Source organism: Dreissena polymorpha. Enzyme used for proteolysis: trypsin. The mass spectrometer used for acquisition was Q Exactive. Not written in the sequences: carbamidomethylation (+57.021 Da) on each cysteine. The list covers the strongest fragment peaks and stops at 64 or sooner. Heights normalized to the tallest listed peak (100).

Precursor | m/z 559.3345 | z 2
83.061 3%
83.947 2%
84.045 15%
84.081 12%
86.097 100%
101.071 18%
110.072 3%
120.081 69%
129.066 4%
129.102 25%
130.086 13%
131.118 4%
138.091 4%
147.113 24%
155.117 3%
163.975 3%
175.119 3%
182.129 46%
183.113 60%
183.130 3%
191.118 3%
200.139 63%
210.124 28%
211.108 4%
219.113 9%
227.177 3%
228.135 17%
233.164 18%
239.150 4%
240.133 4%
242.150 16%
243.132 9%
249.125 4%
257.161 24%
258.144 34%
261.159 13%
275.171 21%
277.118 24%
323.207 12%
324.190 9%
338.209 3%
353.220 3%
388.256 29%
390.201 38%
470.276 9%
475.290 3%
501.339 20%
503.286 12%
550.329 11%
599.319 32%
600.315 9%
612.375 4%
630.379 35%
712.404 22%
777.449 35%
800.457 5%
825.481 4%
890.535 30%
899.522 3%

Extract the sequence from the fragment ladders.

Precursor m/z = 559.3345, charge = 2+, neutral mass = 1116.654 Da.

In the y series, reading runs from the C-terminus and begins at water plus a proton (19.018):
y1 147.113: +128.095 = K
y2 275.171: +128.058 = Q
y3 388.256: +113.085 = L/I
y4 501.339: +113.083 = L/I
y5 630.379: +129.040 = E
y6 777.449: +147.070 = F
y7 890.535: +113.086 = L/I
Difference between MH+ and the last y ion: 227.13 = a gap (could be A + R, or L/I + N, or Q + V, in either order)

These singly charged ions give only part of the sequence: <227.13>LFELLQK. L stands for leucine or isoleucine, which have the same mass.

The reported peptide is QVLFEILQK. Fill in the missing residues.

- QV: calculated 227.127, observed 227.13
Peptide mass: 1116.654 Da (calculated).

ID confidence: high, 99%
Peak identities: immonium E-H2O at 84.045 | immonium K-NH3 at 84.081 | immonium L/I at 86.097 | a1 at 101.071 | immonium F at 120.081 | y1-H2O at 129.102 | y1-NH3 at 130.086 | y1 at 147.113 | a2 at 200.139 | b2-H2O at 210.124 | b2-NH3 at 211.108 | int IL at 227.177 | b2 at 228.135 | int LF-CO at 233.164 | int LQ at 242.150 | int EI at 243.132 | int FE-CO at 249.125 | y2-H2O at 257.161 | y2-NH3 at 258.144 | int LF at 261.159 | y2 at 275.171 | int FE at 277.118 | b3-H2O at 323.207 | b3-NH3 at 324.190 | y3 at 388.256 | int LFE at 390.201 | b4-H2O at 470.276 | y4 at 501.339 | int LFEI at 503.286 | p-H2O^2+ at 550.329 | b5-H2O at 599.319 | y5-H2O at 612.375 | y5 at 630.379 | b6-H2O at 712.404 | y6 at 777.449 | b7-H2O at 825.481 | y7 at 890.535